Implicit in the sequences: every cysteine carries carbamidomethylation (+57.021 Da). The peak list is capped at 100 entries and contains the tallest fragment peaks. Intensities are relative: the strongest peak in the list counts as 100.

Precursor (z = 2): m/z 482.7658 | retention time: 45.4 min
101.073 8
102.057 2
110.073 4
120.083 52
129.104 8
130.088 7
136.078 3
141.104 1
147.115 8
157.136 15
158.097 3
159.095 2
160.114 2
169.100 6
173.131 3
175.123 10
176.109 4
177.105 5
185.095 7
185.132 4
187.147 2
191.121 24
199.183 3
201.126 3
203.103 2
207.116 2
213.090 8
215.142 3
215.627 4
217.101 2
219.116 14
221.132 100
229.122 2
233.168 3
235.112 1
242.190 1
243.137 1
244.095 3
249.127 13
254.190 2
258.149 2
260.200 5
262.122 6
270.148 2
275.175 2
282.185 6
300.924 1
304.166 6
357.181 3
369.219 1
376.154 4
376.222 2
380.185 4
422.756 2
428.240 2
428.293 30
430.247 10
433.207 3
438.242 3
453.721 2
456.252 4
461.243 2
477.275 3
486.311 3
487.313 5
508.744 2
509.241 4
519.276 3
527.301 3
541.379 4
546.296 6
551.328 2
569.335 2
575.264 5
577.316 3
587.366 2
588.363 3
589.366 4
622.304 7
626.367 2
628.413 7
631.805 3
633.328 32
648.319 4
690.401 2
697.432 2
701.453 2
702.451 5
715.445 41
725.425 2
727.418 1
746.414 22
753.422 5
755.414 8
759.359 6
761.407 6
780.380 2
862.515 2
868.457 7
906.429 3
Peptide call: AFISLEER
ID confidence: fairly high
Alternative assignments: none in contention
Mods: none | Chemical formula: C43H69N11O14 | Theoretical neutral mass: 963.5025 Da | Precursor mass error: +15.0 ppm | Matched intensity: 26% | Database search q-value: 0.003 | Source protein: Dihydroorotate dehydrogenase B (NAD(+)), electron transfer subunit (pyrK, A0A2X0RHK3) | Organism: Brochothrix thermosphacta
Ion assignments: [(175.123, "y1"), (304.166, "y2"), (433.207, "y3"), (546.296, "y4"), (633.328, "y5"), (746.414, "y6"), (219.116, "b2"), (158.097, "y1-NH3"), (438.242, "y7-H2O++"), (191.121, "a2"), (102.057, "immonium E"), (120.083, "immonium F")]
Likely interfering peptide: TFSSLPAIK, charge 2, m/z 482.29; its peaks: y1 147.115, b2 249.127, y2 260.200, y4 428.293, y5 541.379, y6 628.413, y7 715.445, y8 862.515

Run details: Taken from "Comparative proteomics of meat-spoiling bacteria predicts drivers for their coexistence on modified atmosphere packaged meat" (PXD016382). Conditions of this sample: material: bacterial cells; medium: meat simulation medium; time: exponential growth phase. Digestion was done with trypsin. The peptide ions were fragmented by HCD; the mass spectrometer was Q Exactive HF-X.